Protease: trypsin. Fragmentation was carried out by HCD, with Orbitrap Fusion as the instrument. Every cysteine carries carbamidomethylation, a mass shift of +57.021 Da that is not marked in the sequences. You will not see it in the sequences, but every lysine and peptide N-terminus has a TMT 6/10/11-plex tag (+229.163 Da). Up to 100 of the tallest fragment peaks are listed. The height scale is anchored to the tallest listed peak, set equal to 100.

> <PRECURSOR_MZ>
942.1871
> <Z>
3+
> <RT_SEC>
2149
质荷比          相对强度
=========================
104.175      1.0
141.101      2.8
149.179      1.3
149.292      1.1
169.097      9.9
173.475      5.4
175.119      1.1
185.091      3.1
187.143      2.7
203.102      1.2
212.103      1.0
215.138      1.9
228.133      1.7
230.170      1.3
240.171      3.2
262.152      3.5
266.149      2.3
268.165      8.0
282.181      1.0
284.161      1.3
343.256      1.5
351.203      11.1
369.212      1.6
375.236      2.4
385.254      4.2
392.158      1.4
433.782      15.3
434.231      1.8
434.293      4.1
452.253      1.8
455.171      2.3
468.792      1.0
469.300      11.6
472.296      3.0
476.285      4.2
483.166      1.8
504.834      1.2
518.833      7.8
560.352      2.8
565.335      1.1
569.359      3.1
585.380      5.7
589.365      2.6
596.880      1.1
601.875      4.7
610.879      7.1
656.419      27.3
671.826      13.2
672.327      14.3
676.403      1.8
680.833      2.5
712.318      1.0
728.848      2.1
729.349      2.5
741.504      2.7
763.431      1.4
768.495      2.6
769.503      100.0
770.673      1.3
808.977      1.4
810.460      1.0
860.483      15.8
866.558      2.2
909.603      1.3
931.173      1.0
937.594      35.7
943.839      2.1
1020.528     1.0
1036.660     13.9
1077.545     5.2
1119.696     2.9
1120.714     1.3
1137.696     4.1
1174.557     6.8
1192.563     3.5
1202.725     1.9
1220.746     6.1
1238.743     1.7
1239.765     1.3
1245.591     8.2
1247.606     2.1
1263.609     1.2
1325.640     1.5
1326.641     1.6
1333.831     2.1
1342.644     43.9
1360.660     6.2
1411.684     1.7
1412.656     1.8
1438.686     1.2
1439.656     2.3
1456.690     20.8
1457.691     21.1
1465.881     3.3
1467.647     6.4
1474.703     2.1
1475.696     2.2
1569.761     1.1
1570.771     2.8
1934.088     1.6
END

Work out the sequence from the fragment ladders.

With m/z 942.1871 and charge 3+, the precursor has a neutral mass of 2823.539 Da.

Start at 19.018 (water plus a proton) and follow the y series from the C-terminus:
y1 175.119: +156.101 = R
y2 262.152: +87.033 = S
y3 375.236: +113.084 = L/I
y4 476.285: +101.049 = T
y5 589.365: +113.080 = L/I
y6 676.403: +87.038 = S
y7 763.431: +87.028 = S
y8 860.483: +97.052 = P
y9 1020.528: +160.045 = C(+57.02)
y10 1077.545: +57.017 = G
Subtract the last y ion from the whole peptide (MH+): 1747.00 = an unread stretch

b ladder (N-terminus first), start = proton (1.007):
b1 343.256: +342.249 = L/I with the terminal +229.16
b2 472.296: +129.040 = E
b3 585.380: +113.084 = L/I
b4 656.419: +71.039 = A
b5 769.503: +113.084 = L/I
b6 866.558: +97.055 = P
b7 937.594: +71.036 = A
b8 1036.660: +99.066 = V
b9 1137.696: +101.036 = T
b10 1238.743: +101.047 = T
b12 1465.881: +227.138 = a mass that would fit A + R, or L/I + N, or Q + V

Given the precursor mass, the b ion at 1465.881 and the y ion at 1077.545 break bonds that are 282.13 apart: an unread stretch

From these steps alone: LELALPAVTT(227.138 Da)(282.13 Da)GCPSSLTLSR. Mass does not tell L from I, so L stands for either.

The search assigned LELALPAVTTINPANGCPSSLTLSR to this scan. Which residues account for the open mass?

The gap of 227.138 is IN, calculated 227.127.
The gap of 282.13 is PAN, calculated 282.133.
Its calculated mass is 2823.537 Da, and the precursor gives 2823.539.

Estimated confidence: confident, 99%
Peak assignments:
141.101 → PA-CO internal
169.097 → PA internal
175.119 → y1
185.091 → PS internal
187.143 → TI-CO internal
203.102 → TT internal
212.103 → NP internal
215.138 → TI internal
228.133 → IN internal
230.170 → cleaved tag
262.152 → y2
268.165 → PAV internal
282.181 → ALP internal
343.256 → b1
369.212 → PAVT internal
375.236 → y3
472.296 → b2
476.285 → y4
585.380 → b3
589.365 → y5
656.419 → b4
671.826 → y13-NH3 2+
672.327 → y13-NH3 2+ M+1
676.403 → y6
728.848 → y14-NH3 2+
729.349 → y14-NH3 2+ M+1
741.504 → a5
763.431 → y7
769.503 → b5
860.483 → y8
866.558 → b6
909.603 → a7
937.594 → b7
1020.528 → y9
1036.660 → b8
1077.545 → y10
1119.696 → b9-H2O
1137.696 → b9
1174.557 → y11-NH3
1220.746 → b10-H2O
1238.743 → b10
1245.591 → y12-NH3
1333.831 → b11-H2O
1342.644 → y13-NH3
1456.690 → y14-NH3
1457.691 → y14-NH3 M+1
1465.881 → b12
1569.761 → y15-NH3